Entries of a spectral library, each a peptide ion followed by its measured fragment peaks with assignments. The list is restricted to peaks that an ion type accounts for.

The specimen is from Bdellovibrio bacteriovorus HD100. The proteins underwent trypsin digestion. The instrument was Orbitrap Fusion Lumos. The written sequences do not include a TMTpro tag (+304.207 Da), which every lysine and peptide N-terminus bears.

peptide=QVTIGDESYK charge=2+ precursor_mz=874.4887
305.214:3420 = intact tag
405.278:2461 = a1
433.273:10000 = b1
451.320:5399 = y1
504.346:2356 = a2
532.340:3636 = b2
614.384:2723 = y2
633.388:4024 = b3
746.474:3261 = b4
830.456:2747 = y4
865.476:1460 = p-H2O 2+
865.969:1879 = p-NH3 2+
918.525:3449 = b6
1002.508:6505 = y6
1047.567:1701 = b7
1115.589:3388 = y7
1134.587:1570 = b8
1216.633:4362 = y8
1315.692:2225 = y9
Estimated probability: 0.99

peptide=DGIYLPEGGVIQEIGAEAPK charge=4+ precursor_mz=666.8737
136.075:1410 = imm Y
227.102:541 = internal PE
242.149:380 = internal IQ
258.107:995 = internal QE
274.690:2522 = y2 2+
284.124:851 = internal PEG
341.145:836 = internal PEGG
371.192:712 = internal IQE
420.239:432 = b1
440.212:1287 = internal PEGGV
451.319:2008 = y1
477.263:699 = b2
548.372:10000 = y2
553.296:934 = internal PEGGVI
562.350:996 = a3
590.345:4561 = b3
619.410:1176 = y3
725.415:569 = a4
748.455:605 = y4
753.409:7910 = b4
819.490:203 = y5
838.494:326 = a5
866.492:5005 = b5
876.510:1236 = y6
900.002:242 = y15 2+
989.591:279 = y7
1206.626:392 = b9
1305.701:256 = b10
1306.698:265 = b10 isotope
Estimated probability: 0.99

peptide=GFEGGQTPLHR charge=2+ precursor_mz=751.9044
175.119:6948 = y1
295.151:2547 = y2-NH3
305.213:1507 = intact tag
312.177:2272 = y2
348.204:697 = internal PLH
362.235:3360 = b1
481.309:1121 = a2
505.287:3832 = y4-NH3
509.303:2752 = b2
522.313:7243 = y4
606.336:1098 = y5-NH3
610.351:821 = a3
623.362:1489 = y5
638.346:4175 = b3
695.366:2272 = b4
742.900:2687 = p-H2O 2+
743.392:10000 = p-NH3 2+
808.441:1021 = y7
848.437:1035 = y8-NH3
852.453:1026 = a6
865.462:9530 = y8
880.448:4590 = b6
953.500:1547 = a7
963.486:1437 = b7-H2O
981.493:5817 = b7
994.503:2858 = y9
1141.575:2196 = y10
1163.635:1410 = a9
1191.630:4250 = b9
Estimated probability: 0.99

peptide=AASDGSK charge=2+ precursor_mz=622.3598
305.214:5022 = intact tag
348.256:2323 = a1
376.251:7307 = b1
447.290:4093 = b2
451.319:6012 = y1
534.322:1317 = b3
538.351:1608 = y2
595.373:10000 = y3
613.351:1294 = p-H2O 2+
649.348:9361 = b4
706.373:1021 = b5
710.403:1760 = y4
765.409:1081 = a6
793.399:2613 = b6
797.434:4514 = y5
868.464:4224 = y6
Estimated probability: 0.99